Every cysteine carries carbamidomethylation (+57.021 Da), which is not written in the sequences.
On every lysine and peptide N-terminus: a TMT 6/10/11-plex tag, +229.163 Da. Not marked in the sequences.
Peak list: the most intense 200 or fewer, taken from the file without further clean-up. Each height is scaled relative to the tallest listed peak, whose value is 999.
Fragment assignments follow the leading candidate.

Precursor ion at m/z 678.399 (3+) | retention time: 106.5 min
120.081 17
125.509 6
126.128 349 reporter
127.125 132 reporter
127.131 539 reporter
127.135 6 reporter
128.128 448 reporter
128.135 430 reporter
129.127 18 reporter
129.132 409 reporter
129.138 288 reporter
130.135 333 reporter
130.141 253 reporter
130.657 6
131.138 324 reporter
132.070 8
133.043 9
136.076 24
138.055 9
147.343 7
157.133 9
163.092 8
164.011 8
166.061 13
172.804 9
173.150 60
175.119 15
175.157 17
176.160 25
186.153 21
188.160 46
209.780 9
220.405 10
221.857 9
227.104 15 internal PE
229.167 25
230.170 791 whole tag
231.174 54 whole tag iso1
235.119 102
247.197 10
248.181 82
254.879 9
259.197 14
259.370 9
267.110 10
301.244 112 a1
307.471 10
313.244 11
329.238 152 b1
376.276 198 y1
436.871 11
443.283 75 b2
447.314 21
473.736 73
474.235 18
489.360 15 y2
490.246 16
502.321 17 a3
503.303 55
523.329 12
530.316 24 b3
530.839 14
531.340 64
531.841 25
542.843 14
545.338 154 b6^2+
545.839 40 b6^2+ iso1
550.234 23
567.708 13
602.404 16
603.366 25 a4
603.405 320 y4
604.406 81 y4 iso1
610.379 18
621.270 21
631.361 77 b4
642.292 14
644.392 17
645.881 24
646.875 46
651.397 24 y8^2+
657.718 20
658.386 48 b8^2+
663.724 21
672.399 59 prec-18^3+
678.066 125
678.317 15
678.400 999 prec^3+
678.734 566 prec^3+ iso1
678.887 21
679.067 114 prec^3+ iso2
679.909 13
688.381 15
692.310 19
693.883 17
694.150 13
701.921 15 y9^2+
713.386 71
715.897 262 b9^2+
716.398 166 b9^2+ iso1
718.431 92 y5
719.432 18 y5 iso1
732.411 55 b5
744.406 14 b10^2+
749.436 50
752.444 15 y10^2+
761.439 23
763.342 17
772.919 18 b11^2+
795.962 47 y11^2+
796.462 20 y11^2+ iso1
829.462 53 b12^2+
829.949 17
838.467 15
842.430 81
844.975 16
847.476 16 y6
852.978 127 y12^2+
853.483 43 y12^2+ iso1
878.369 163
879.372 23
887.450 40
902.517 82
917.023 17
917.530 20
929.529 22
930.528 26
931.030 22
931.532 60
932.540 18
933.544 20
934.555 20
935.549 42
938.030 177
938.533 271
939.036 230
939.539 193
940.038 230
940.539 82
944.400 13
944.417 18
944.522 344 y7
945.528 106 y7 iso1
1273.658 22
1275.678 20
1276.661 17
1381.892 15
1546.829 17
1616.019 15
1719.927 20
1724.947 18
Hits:
1) VNSTTKPEDGGLK (0.99)
Modified residues: only the fixed ones; Calculated monoisotopic mass: 2032.1773 Da; Cleavages seen: 12 of 12; Protein match: DDB1- and CUL4-associated factor 1 (DCAF1, Q9Y4B6); Position in protein: 253-265; Observed mass: 2032.175 Da

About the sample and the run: Sample species: Homo sapiens. Proteins were digested with trypsin. Instrument used: Q Exactive. Fragmentation used: HCD.